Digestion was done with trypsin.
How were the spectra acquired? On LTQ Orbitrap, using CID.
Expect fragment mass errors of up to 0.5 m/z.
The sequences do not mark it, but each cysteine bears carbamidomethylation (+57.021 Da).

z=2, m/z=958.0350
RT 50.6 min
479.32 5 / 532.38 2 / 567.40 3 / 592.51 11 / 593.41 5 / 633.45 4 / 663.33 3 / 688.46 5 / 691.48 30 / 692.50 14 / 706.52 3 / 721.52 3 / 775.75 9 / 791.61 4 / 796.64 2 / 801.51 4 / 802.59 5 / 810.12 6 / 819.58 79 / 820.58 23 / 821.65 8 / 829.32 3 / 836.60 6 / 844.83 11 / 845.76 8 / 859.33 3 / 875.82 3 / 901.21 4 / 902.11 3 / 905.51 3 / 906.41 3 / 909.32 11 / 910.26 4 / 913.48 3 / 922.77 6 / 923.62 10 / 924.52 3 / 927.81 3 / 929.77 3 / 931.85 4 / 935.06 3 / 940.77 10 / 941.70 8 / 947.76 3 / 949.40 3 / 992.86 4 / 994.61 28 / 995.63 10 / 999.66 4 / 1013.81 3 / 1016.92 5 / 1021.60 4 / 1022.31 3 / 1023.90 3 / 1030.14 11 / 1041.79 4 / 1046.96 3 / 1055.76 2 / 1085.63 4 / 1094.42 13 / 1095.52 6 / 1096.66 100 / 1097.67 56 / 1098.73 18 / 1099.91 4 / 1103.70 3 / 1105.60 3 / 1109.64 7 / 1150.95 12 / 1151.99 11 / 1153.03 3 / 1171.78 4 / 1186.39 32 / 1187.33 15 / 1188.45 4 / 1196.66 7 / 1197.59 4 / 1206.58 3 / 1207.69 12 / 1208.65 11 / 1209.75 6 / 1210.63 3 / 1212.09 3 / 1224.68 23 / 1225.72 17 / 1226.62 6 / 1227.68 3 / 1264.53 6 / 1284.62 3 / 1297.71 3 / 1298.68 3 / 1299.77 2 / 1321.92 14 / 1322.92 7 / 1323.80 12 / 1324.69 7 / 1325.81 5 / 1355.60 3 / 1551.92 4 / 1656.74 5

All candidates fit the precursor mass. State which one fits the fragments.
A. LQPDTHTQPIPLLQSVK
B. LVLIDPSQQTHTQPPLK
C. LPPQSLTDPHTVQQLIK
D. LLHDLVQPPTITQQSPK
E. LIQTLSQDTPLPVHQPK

D - LLHDLVQPPTITQQSPK. For the b and y ions, the match counts are 4 for A, 5 for B, 5 for C, 17 for D and 6 for E.

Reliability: 99%
Peak identities: 688.46: y6, 999.66: y9, 1096.66: y10, 1224.68: y11, 1323.80: y12, 1551.92: y14, 479.32: b4, 592.51: b5, 691.48: b6, 819.58: b7, 1207.69: y11-NH3, 802.59: b7-NH3, 791.61: a7, 593.41: b5 M+1, 692.50: b6 M+1, 820.58: b7 M+1, 1097.67: y10 M+1, 1208.65: y11-NH3 M+1, 1225.72: y11 M+1, 1324.69: y12 M+1